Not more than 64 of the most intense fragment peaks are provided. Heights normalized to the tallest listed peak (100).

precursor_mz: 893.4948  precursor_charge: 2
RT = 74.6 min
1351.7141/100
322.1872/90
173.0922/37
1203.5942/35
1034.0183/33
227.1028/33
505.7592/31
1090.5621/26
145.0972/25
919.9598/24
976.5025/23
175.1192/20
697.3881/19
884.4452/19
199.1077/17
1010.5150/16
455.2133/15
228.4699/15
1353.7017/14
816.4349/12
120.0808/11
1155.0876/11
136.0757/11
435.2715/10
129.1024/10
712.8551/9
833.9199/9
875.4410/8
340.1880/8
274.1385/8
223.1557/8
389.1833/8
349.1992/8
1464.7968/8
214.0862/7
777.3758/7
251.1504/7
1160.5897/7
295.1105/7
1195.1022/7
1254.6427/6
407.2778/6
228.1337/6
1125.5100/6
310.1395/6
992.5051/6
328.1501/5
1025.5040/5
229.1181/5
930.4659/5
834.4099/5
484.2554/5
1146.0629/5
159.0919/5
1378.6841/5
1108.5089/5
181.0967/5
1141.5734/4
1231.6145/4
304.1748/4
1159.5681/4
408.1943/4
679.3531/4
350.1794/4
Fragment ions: {"Imm-F": 120.0808, "Imm-Y": 136.0757, "y1": 175.1192, "b3-H2O": 304.1748, "b3": 322.1872, "a4": 407.2778, "b4": 435.2715, "y9": 1141.5734, "y11": 1351.7141, "y12": 1464.7968}
Top candidate: IAHIPLYFVNAQFPR
Chance of being right: 90%
Calculated monoisotopic mass: 1784.9726 Da; Precursor error: +1.4 ppm; Source protein: Aladin (AAAS, Q9NRG9); Residues: 479-493; Order not shown by the fragments: I1-H3, P5-L6, Y7-P14

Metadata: Biological source: Homo sapiens. Digest: trypsin. MS/MS on Orbitrap Exploris 480, fragmentation by HCD.